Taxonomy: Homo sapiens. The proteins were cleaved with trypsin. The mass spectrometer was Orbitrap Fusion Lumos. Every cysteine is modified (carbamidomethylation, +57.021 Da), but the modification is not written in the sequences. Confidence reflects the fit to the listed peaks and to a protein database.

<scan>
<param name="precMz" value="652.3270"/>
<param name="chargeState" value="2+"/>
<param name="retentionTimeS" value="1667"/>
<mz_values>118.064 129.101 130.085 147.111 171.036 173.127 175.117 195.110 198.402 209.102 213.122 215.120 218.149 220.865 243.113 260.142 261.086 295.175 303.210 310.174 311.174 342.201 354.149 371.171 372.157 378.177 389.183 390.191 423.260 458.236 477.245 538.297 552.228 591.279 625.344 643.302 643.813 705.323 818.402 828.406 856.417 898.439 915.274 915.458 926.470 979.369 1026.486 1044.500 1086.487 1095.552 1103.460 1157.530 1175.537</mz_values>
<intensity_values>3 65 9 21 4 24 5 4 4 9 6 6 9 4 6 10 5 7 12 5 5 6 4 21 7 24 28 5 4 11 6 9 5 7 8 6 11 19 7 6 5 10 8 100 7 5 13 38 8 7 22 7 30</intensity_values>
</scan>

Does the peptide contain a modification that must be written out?
No modifications to list.

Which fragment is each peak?
147.111: y1+ +K, 218.149: y2+ +A, 378.177: y3+ +C, 477.245: y4+ +V, 591.279: y5+ +N, 705.323: y6+ +N, 818.402: y7+ +L, 915.458: y8+ +P, 458.236: y8++, 1044.500: y9+ +E, 1175.537: y10+ +M, 260.142: b2+ +KM, 389.183: b3+ +E, 926.470: b8+, 1086.487: b9+ +C, 1157.530: b10+ +A, 129.101: y1-H2O+, 130.085: y1-NH3+, 898.439: y8-NH3+, 1026.486: y9-H2O+, 243.113: b2-NH3+, 371.171: b3-H2O+, 372.157: b3-NH3+, 643.813: parent-NH3++, 261.086: ME internal

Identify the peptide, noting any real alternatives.
#1 KMEPLNNVCAK	0.99

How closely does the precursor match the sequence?
Referenced to the computed m/z of 652.3285, the error is -2.3 ppm.

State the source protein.
Chloride channel CLIC-like protein 1 (CLCC1, Q96S66), residues 246 to 256.

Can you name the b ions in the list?
b2, b3, b8, b9 and b10.